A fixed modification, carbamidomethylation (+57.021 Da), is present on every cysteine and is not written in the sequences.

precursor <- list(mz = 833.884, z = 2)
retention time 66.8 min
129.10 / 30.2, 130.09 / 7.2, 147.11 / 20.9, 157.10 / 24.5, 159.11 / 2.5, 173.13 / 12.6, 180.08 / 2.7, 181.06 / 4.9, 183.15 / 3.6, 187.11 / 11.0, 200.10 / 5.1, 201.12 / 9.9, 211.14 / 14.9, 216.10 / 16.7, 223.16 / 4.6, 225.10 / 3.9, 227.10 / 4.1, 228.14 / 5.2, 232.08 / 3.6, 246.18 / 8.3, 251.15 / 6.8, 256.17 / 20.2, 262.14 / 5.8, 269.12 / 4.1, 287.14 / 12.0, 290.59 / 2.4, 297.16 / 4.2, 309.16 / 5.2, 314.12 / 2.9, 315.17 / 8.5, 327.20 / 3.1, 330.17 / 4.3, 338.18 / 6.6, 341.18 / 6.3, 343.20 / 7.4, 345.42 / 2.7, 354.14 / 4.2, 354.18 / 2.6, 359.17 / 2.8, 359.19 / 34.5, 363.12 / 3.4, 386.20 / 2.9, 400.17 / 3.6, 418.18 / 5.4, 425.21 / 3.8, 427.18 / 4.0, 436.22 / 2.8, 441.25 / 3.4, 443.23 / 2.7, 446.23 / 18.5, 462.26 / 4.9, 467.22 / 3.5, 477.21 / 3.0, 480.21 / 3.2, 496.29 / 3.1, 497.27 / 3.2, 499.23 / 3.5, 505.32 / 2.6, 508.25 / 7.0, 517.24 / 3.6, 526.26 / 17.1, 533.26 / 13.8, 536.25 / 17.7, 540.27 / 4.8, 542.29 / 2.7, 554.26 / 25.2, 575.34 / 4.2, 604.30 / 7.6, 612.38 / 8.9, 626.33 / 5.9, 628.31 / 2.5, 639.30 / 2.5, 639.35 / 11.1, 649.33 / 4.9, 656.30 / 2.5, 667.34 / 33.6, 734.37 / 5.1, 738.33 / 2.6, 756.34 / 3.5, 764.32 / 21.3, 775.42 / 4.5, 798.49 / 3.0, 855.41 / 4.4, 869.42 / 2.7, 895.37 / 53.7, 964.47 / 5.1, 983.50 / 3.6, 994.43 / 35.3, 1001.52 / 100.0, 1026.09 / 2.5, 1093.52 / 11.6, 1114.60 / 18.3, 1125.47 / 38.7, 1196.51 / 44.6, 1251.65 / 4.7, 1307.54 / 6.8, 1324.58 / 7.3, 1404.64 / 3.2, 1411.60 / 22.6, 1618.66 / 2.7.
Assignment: GVVSQAMVMCASSPDK
Assignment confidence: confident
Competing matches: n/a
Calculated monoisotopic mass: 1665.7524 Da
Backbone bonds with an ion: 14 of 15
Protein: Aminoacyl tRNA synthetase complex interacting multifunctional protein 1a (aimp1a, A0A8C4EKV3)
Residues: 222-237
Assigned peaks: 147.11 is y1, 262.14 is y2, 359.19 is y3, 446.23 is y4, 533.26 is y5, 604.30 is y6, 764.32 is y7, 895.37 is y8, 994.43 is y9, 1125.47 is y10, 1196.51 is y11, 1324.58 is y12, 1411.60 is y13, 157.10 is b2, 256.17 is b3, 343.20 is b4, 542.29 is b6, 130.09 is y1-NH3, 341.18 is y3-H2O, 1307.54 is y12-NH3, 656.30 is b7-NH3, 129.10 is a2, 159.11 is int. VS-CO, 187.11 is int. VS, 200.10 is int. QA, 216.10 is int. SQ, 232.08 is int. CA, 269.12 is int. SQA-H2O, 287.14 is int. SQA, 297.16 is int. VSQ-H2O, 315.17 is int. VSQ, 363.12 is int. MCA, 386.20 is int. VSQA, 418.18 is int. SQAM
Likely interfering peptide: SLESHLPEAELSEVK, charge 2, m/z 834.43; its peaks: 201.12 is b2, 246.18 is y2, 330.17 is b3, 462.26 is y4, 554.26 is b5, 575.34 is y5, 667.34 is b6, 775.42 is y7, 964.47 is b9, 1001.52 is y9, 1093.52 is b10, 1114.60 is y10, 1251.65 is y11

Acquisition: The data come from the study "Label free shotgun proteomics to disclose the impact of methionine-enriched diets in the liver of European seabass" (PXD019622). The sample comes from Dicentrarchus labrax. Recorded for this sample: material: liver; time: 85 days of feeding. The proteins were cleaved with trypsin. Data were collected on Q Exactive.